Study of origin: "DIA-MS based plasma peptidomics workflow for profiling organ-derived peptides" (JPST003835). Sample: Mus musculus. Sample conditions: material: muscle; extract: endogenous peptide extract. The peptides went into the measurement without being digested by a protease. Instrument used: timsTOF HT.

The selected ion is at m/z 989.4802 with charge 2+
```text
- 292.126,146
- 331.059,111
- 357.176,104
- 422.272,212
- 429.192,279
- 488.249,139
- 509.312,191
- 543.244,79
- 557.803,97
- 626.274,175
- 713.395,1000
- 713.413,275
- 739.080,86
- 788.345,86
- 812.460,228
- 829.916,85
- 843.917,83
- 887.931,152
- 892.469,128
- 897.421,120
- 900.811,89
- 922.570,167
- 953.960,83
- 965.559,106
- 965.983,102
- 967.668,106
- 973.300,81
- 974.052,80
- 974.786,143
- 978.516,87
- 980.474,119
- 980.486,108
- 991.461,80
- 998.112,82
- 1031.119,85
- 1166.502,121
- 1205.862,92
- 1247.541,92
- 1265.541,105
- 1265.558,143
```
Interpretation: LAEDGGTGGGSTYVPKPVSW - 90%
Mods: none | Molecular formula: C88H132N22O30 | Precursor mass error: -1.1 ppm | Share of listed intensity explained: 50% | Cleavages seen: 7 of 19 | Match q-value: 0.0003 | Protein: Eukaryotic translation initiation factor 4B (Eif4b, Q8BGD9) | Residues: 21-40 | Organism: Mus musculus | Order taken from the database: L1-A2, E3-D4, T7-Y13, P15-K16, P17-V18, S19-W20
Labelled peaks: y(2) (292.126) | int VPKP (422.272) | b(4) (429.192) | y(4) (488.249) | b(6) (543.244) | b(7)-H2O (626.274) | y(6) (713.395) | y(7) (812.460) | b(18)²⁺ (843.917) | y(18)²⁺ (897.421) | p-H2O²⁺ (980.474) | b(13) (1166.502) | b(14)-H2O (1247.541) | b(14) (1265.558)